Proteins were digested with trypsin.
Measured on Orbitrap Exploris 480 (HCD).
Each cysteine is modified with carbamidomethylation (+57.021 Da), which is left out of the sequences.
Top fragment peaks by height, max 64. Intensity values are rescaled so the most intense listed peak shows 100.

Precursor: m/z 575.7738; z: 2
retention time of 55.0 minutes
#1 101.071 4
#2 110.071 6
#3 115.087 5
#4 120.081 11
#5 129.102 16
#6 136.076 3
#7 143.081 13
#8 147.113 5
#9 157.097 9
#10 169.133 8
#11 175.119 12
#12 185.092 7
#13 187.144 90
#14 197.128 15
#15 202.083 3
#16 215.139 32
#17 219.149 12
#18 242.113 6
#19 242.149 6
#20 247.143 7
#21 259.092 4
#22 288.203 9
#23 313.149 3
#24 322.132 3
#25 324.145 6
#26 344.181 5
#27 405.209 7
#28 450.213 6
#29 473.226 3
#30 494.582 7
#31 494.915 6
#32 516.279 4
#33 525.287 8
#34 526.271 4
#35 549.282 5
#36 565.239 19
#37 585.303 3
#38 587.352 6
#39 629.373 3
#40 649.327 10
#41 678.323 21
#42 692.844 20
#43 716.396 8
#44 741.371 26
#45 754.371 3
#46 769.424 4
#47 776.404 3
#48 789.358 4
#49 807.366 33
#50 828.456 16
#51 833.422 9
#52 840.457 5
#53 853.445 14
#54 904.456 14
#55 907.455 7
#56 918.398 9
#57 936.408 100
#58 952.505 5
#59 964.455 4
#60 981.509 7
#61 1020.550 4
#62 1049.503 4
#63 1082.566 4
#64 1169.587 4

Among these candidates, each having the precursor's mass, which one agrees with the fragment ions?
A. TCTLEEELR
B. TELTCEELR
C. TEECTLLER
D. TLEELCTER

Pick D, TLEELCTER.

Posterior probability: 99%
Marked peaks: y1 (175.119); y3 (405.209); y4 (565.239); y5 (678.323); y6 (807.366); y7 (936.408); b2 (215.139); b3 (344.181); b4 (473.226); y6-H2O (789.358); y7-H2O (918.398); b2-H2O (197.128); a2 (187.144); internal-EE (259.092)
Likely co-fragmented peptide: AAVPSGASTGAHEAVELR (3+), giving b2 (143.081); b3 (242.149); y2 (288.203); y5 (587.352); y6 (716.396); y9 (981.509); y10 (1082.566); y11 (1169.587)